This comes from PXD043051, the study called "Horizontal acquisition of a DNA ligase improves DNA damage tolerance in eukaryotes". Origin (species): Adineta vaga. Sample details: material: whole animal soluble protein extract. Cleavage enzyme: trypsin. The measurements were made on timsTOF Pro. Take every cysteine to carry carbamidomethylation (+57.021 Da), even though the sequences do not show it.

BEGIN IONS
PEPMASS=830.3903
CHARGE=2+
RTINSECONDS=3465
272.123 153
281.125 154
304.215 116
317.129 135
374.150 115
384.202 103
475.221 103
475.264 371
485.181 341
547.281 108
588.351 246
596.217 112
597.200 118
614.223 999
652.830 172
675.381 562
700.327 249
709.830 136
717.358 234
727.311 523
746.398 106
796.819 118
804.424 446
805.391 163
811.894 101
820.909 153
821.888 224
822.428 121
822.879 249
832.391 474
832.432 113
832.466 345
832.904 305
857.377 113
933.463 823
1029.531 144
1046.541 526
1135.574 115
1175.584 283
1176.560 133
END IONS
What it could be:
- [-17.0265]-QGGMQELEESLGDRK (secure)
Modifications: cyclisation to pyroglutamate on the N-terminus
Molecular formula: C67H110N20O27S
Bond coverage: 7 of 14
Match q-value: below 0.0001
Neutral mass: 1658.766 Da
Stretches of unproven order: Q1-Q5, G12-K15
Peak assignments: GMQ internal (317.129) | GGMQ internal (374.150) | y4 (475.264) | b5 (485.181) | y5 (588.351) | b6-H2O (596.217) | b6-NH3 (597.200) | b6 (614.223) | y6 (675.381) | b7 (727.311) | y7 (804.424) | prec-NH3^2+ (821.888) | y8 (933.463) | y9-NH3 (1029.531) | y9 (1046.541) | y10 (1175.584)